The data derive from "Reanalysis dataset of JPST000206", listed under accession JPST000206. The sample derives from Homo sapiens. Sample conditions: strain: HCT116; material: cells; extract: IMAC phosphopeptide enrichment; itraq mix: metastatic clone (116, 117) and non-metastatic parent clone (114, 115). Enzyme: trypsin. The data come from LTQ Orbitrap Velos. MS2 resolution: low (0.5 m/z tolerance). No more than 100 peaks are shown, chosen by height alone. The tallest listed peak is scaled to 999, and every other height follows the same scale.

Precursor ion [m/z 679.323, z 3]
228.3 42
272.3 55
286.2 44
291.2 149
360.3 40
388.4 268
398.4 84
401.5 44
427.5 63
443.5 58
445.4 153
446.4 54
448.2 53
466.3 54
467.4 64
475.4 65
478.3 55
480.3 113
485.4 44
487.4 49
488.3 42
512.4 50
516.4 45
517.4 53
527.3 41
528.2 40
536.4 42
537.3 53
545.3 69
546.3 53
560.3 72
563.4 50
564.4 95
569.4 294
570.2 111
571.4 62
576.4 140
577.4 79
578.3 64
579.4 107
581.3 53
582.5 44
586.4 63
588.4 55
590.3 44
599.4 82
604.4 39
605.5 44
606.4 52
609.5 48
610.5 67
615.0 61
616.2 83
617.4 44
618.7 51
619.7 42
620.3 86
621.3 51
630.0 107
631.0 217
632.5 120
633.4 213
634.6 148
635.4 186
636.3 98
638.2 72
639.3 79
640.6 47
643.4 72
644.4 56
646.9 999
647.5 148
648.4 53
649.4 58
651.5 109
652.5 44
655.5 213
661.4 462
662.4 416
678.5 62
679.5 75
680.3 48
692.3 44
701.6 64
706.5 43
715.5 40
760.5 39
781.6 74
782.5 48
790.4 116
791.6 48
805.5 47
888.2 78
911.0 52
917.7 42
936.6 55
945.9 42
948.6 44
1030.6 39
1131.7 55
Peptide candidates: {"(ac)-PGPT(ph)PSGTNVGSSGRSPSK(itraq4)": 0.45, "(ac)-PGPTPSGT(ph)NVGSSGRSPSK(itraq4)": 0.10, "(ac)-PGPTPSGTNVGSSGRS(ph)PSK(itraq4)": 0.10, "(ac)-PGPTPSGTNVGSS(ph)GRSPSK(itraq4)": 0.10}
The fragments leave the site open.
Precursor neutral mass: 2034.947 Da
Peak labels, assuming the first: 291.2 = y1, 388.4 = y6^2, 633.4 = y18^3, 646.9 = p-98^3